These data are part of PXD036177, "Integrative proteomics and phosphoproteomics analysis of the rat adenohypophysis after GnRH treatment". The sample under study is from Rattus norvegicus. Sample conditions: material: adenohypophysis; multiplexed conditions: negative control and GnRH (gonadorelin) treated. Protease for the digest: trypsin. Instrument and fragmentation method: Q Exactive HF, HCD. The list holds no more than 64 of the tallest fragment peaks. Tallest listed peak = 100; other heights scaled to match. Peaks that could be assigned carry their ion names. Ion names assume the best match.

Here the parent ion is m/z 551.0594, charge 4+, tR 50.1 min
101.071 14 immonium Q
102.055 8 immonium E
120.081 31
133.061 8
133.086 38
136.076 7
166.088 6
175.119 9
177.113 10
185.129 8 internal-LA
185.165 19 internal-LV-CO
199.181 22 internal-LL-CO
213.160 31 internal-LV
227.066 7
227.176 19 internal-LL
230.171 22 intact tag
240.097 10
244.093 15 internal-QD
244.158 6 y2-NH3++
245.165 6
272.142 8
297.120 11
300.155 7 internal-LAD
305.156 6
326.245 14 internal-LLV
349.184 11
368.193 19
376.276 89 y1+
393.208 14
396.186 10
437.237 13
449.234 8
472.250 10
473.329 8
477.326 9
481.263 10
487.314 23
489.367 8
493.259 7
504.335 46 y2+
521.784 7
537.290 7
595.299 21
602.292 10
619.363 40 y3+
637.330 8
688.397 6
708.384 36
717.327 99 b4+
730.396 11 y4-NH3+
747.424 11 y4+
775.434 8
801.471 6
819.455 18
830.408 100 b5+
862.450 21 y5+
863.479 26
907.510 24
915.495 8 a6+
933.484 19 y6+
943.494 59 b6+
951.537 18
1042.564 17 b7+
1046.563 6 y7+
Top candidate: [TMT6plex]-EQDDLLVLLADQDQK[TMT6plex] [confident, 99%]
Molecular formula: C90[13C]8H163N21[15N]2O33
Theoretical neutral mass: 2200.1993 Da
Mass error: +4.2 ppm
Cleavages seen: 11 of 14
Protein match: General vesicular transport factor p115 (Uso1, P41542)
Location: 905-919
Taxon: Rattus norvegicus
Order taken from the database: E1-D4